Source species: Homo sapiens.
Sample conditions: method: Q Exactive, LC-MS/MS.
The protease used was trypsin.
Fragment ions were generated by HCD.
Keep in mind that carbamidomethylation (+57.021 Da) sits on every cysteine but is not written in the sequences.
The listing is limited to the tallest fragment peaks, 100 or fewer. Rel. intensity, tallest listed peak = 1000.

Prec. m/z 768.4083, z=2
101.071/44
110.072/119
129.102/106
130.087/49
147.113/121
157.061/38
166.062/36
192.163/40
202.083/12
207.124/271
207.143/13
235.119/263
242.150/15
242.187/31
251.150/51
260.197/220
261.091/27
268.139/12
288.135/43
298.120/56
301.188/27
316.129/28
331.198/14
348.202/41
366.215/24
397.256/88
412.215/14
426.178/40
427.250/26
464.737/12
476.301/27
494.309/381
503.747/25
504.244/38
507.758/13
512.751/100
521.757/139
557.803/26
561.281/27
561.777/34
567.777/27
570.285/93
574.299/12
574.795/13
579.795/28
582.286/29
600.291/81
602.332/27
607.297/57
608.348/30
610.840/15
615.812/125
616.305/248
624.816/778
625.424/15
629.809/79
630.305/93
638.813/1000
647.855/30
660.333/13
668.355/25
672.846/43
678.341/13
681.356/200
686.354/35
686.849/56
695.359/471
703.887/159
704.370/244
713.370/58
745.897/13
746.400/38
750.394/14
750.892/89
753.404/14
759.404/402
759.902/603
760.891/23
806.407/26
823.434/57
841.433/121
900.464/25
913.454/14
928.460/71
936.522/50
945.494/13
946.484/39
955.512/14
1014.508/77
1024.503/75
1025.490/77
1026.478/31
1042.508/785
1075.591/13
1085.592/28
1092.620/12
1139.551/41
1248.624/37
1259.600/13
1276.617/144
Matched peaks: 638.813 = b10^2+ | 1042.508 = b8 | 759.902 = precursor-NH3^2+ | 695.359 = b11^2+ | 759.404 = precursor-H2O^2+ | 494.309 = y4 | 207.124 = PH-CO internal | 235.119 = PH internal | 260.197 = y2 | 703.887 = y11^2+ | 1276.617 = b10 | 521.757 = b8^2+ | 841.433 = b6 | 147.113 = y1 | 110.072 = imm H | 129.102 = y1-H2O | 512.751 = b8-H2O^2+ | 570.285 = b9^2+ | 630.305 = b10-NH3^2+ | 397.256 = y3 | 600.291 = b4 | 629.809 = b10-H2O^2+ | 1025.490 = b8-NH3 | 1014.508 = a8 | 1024.503 = b8-H2O | 928.460 = b7 | 713.370 = b5 | 823.434 = y7 | 686.849 = b11-NH3^2+ | 298.120 = b2-H2O | 251.150 = HL internal | 936.522 = y8 | 130.087 = y1-NH3 | 101.071 = imm Q | 288.135 = a2 | 348.202 = y6^2+ | 1139.551 = b9 | 426.178 = b3-H2O | 1248.624 = a10 | 686.354 = b11-H2O^2+ | 561.777 = b9-NH3^2+ | 242.187 = y2-H2O | 608.348 = y5 | 582.286 = b4-H2O | 316.129 = b2 | 476.301 = y4-H2O | 561.281 = b9-H2O^2+ | 602.332 = y10-NH3^2+ | 806.407 = y7-NH3 | 900.464 = a7 | 610.840 = y10^2+ | 242.150 = LQ internal | 412.215 = b6-H2O^2+ | 1075.591 = y9-NH3 | 1259.600 = b10-NH3 | 1092.620 = y9 | 464.737 = b7^2+ | 202.083 = SN internal
Best candidate: EWQRLQSNPHLK
Confidence: 0.99
Calculated monoisotopic mass: 1534.8005 Da; Error: +1.0 ppm; Intensity explained: 74%; Source protein: Aminoacylase-1 (ACY1, Q03154); Neutral mass: 1534.802 Da